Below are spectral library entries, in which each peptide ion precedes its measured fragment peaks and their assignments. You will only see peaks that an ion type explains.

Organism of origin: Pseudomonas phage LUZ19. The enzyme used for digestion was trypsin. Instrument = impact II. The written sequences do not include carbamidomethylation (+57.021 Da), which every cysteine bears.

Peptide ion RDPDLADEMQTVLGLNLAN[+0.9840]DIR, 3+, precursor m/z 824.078
pic 288.200 / 53 <y2>,
pic 398.238 / 8 <int(LGLN)>,
pic 403.229 / 25 <y3>,
pic 456.706 / 16 <b8++>,
pic 484.214 / 13 <b4>,
pic 518.255 / 29 <y4>,
pic 522.226 / 12 <b9++>,
pic 572.260 / 6 <y5-NH3>,
pic 586.256 / 12 <b10++>,
pic 589.293 / 47 <y5>,
pic 597.296 / 15 <b5>,
pic 627.773 / 70 <b11-H2O++>,
pic 636.779 / 37 <b11++>,
pic 668.336 / 21 <b6>,
pic 677.312 / 13 <b12-H2O++>,
pic 702.375 / 23 <y6>,
pic 783.361 / 28 <b7>,
pic 816.420 / 48 <y7>,
pic 912.404 / 70 <b8>,
pic 929.503 / 16 <y8>,
pic 969.505 / 6 <y9-NH3>,
pic 986.528 / 100 <y9>,
pic 1043.445 / 37 <b9>,
pic 1099.610 / 60 <y10>,
pic 1171.505 / 16 <b10>,
pic 1198.680 / 12 <y11>,
pic 1254.539 / 14 <b11-H2O>,
pic 1272.551 / 10 <b11>,
pic 1299.729 / 8 <y12>
How sure: almost certain, 99%